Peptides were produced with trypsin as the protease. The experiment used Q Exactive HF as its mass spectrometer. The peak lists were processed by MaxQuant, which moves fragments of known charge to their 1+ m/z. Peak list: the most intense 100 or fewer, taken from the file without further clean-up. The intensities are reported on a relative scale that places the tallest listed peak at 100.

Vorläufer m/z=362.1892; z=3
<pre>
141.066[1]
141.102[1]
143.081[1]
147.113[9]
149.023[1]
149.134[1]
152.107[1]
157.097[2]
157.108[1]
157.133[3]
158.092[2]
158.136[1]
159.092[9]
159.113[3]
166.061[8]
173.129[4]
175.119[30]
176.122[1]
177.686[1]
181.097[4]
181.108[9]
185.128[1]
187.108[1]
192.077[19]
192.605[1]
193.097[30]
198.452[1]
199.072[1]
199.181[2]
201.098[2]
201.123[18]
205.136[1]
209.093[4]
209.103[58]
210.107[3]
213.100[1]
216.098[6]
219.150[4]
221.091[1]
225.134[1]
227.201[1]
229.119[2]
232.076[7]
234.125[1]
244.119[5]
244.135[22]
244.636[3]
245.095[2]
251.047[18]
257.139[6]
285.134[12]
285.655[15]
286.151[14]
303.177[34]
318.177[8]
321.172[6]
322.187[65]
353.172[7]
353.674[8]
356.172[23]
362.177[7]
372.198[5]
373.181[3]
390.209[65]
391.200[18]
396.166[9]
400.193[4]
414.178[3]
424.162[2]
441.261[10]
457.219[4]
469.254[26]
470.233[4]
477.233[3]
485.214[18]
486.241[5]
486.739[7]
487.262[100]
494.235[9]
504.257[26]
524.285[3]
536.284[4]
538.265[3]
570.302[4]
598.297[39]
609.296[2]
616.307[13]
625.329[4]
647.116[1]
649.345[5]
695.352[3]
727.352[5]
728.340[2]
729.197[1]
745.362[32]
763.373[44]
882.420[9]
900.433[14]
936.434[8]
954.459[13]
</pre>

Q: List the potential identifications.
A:
1. LAHFEPSQR (prob. 0.99)

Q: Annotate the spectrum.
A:
y1	175.119
y2	303.177
y3	390.209
y4	487.262
y4 2+	244.135
y5	616.307
y6	763.373
y7	900.433
y8 2+	486.241
b2	185.128
b3	322.187
b4	469.254
b5	598.297
b6	695.352
y1-H2O	157.108
y1-NH3	158.092
y2-NH3	286.151
y3-H2O	372.198
y3-NH3	373.181
y4-NH3	470.233
y6-H2O	745.362
y7-H2O	882.420
y8-H2O 2+	477.233
a2	157.133
a4	441.261
a5	570.302
internal AH-CO	181.108
internal AH	209.103
internal SQ	216.098
internal HF-CO	257.139
internal HF	285.134
internal AHF	356.172
internal HFE-H2O	396.166
internal HFE	414.178
internal AHFE	485.214
a2 iso1	158.136
y1 iso1	176.122
internal AH iso1	210.107
y4 2+ iso1	244.636